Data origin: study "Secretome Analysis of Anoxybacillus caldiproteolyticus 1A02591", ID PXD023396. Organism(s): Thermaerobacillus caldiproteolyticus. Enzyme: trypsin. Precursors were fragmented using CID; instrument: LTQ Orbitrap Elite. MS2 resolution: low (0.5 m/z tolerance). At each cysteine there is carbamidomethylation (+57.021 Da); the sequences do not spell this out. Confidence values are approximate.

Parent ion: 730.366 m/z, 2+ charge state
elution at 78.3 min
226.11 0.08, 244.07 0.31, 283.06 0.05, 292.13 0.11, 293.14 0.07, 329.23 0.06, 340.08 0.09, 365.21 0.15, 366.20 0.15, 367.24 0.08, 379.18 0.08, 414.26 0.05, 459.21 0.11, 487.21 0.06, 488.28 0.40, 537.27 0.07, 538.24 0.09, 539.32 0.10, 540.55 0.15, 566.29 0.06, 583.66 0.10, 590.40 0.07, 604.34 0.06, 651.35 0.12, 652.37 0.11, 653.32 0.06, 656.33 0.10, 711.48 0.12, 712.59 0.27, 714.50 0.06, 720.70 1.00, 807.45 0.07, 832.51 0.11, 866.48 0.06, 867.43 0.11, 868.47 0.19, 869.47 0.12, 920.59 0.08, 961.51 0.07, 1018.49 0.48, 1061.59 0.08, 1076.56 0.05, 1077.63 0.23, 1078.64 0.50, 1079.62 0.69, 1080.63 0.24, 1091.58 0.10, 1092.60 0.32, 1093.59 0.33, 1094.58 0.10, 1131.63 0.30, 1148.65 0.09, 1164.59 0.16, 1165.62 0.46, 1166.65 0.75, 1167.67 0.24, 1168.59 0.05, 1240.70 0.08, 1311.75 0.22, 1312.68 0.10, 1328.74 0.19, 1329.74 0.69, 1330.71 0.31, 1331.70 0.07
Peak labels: b4+ at 329.23 | a5+ at 414.26 | y10++ at 566.29 | y5+ at 604.34 | y7+ at 832.51 | y8+ at 961.51 | y9+ at 1018.49 | y10+ at 1131.63
Candidate sequences:
1. GDGVIGEDITENLK [probable]
Molecular formula: C61H102N16O25 | Calculated monoisotopic mass: 1458.7202 Da | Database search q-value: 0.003 | From protein: DNA ligase (ligA, A0A7W0C0I8) | Species: Thermaerobacillus caldiproteolyticus | Order not shown by the fragments: G1-V4, D8-I9, T10-K14